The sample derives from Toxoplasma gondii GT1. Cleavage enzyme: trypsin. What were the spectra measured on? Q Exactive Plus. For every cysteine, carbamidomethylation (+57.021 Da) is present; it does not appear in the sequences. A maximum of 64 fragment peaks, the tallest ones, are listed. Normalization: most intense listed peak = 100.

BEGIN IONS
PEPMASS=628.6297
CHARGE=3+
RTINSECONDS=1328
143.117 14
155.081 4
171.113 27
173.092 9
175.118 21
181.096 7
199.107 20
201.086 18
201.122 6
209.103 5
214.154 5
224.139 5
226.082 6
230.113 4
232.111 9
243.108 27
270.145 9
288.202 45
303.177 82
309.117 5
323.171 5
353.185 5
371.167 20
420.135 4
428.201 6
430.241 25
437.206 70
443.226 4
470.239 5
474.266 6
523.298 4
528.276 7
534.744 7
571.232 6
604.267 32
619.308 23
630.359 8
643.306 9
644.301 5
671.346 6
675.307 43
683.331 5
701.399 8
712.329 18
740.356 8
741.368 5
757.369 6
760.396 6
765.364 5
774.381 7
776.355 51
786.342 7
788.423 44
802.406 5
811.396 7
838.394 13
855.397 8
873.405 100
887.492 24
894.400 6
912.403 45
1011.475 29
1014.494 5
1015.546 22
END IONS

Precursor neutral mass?
1882.867 Da; that is (m/z − 1.00728) times 3.

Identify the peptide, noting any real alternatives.
AEAGKADPDGVPTAGEDQR [secure, 99%]

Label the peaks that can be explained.
171.113 -> int(PT-CO), 173.092 -> a2, 175.118 -> y1, 181.096 -> int(PT-H2O), 199.107 -> int(PT), 201.086 -> b2, 230.113 -> int(TAG), 270.145 -> int(PTA), 303.177 -> y2, 428.201 -> b9++, 437.206 -> y8++, 528.276 -> b6, 571.232 -> int(PTAGED), 604.267 -> y5, 643.306 -> b7, 675.307 -> y6, 740.356 -> b8, 776.355 -> y7, 855.397 -> b9, 873.405 -> y8, 894.400 -> b10-H2O, 912.403 -> b10, 1011.475 -> b11

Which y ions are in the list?
y1, y2, y5, y6, y7 and y8.